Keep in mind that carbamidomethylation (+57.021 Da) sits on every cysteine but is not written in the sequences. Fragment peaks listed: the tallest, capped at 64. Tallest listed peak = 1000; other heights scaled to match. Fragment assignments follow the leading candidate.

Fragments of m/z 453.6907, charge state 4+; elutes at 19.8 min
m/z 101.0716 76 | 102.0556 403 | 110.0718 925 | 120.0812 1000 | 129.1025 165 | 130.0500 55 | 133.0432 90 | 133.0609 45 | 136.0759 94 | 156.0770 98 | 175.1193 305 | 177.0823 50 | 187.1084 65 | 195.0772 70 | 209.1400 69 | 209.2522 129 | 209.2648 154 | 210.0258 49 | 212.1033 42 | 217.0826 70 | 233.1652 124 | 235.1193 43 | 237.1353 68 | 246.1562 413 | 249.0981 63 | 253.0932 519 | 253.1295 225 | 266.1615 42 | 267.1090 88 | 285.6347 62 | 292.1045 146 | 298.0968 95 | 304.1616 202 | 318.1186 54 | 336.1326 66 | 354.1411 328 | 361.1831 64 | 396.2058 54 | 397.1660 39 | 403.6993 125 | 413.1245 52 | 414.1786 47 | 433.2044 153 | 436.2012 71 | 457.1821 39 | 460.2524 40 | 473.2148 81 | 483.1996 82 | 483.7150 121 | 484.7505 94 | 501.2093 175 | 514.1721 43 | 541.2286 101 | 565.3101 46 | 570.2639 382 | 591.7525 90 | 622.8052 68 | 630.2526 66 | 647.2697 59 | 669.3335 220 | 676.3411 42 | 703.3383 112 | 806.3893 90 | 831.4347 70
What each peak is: 175.1193 = y1; 304.1616 = y2; 433.2044 = y3; 570.2639 = y4; 285.6347 = y4++; 669.3335 = y5; 806.3893 = y6; 403.6993 = y6++; 483.7150 = y7++; 541.2286 = y8++; 591.7525 = y9++; 253.0932 = b2; 354.1411 = b3; 501.2093 = b4; 630.2526 = b5; 647.2697 = y10-H2O++; 336.1326 = b3-H2O; 483.1996 = b4-H2O; 473.2148 = a4; 209.1400 = internal HV-CO; 217.0826 = internal DT; 237.1353 = internal HV; 249.0981 = internal HE-H2O; 267.1090 = internal HE; 298.0968 = internal CH; 397.1660 = internal CHV; 413.1245 = internal DCH; 514.1721 = internal TDCH; 102.0556 = imm. E; 110.0718 = imm. H; 120.0812 = imm. F; 133.0432 = imm. C(cam)
Candidate: HDTFETDCHVHEER
Conf.: very high
Modifications: only the fixed ones; Calculated monoisotopic mass: 1810.7329 Da; Precursor error: +0.4 ppm; Explained intensity: 68%; Measured neutral mass: 1810.734 Da

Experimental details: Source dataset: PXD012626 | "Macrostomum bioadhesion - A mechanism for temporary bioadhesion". The sample under study is from Macrostomum lignano. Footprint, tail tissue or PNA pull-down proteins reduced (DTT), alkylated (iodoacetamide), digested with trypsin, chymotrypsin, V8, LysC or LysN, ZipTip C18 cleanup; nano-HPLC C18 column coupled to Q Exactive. Experimental condition: strain: DV1; material: tail tissue; extract: deglycosylated. Protease: trypsin. Acquisition details: instrument Q Exactive, fragmentation HCD.